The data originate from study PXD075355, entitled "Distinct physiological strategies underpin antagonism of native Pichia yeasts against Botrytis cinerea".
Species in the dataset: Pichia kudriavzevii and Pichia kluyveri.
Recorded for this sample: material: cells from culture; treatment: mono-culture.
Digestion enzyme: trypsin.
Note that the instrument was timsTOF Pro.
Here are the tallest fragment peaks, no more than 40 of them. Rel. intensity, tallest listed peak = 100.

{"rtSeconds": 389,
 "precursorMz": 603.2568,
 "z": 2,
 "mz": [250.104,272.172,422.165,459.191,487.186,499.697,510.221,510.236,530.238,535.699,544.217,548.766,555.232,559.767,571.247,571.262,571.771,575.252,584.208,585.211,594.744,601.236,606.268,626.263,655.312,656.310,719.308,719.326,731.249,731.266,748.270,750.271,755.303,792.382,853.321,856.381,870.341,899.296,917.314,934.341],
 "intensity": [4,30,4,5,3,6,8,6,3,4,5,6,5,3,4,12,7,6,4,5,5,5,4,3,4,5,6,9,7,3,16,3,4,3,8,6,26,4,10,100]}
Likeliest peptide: GEYHNM[+15.9949]ADPR
Confidence in the match: 99%
Could also be: n/a
Modifications: oxidation on M6; Elemental formula: C49H72N16O18S; Calculated mass: 1204.4931 Da; Error: +4.9 ppm; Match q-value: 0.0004; Residues whose order the peaks leave open: G1-E2, A7-D8, P9-R10
Assignments: 272.17 (y2), 487.19 (b4), 510.22 (y8^2), 544.22 (int EYHN), 584.21 (b5-NH3), 594.74 (parent-NH3^2), 601.24 (b5), 655.31 (y6-CH4SO), 719.31 (y6), 731.25 (b6-NH3), 748.27 (b6), 856.38 (y7), 870.34 (b8-CH4SO), 917.31 (b8-NH3), 934.34 (b8)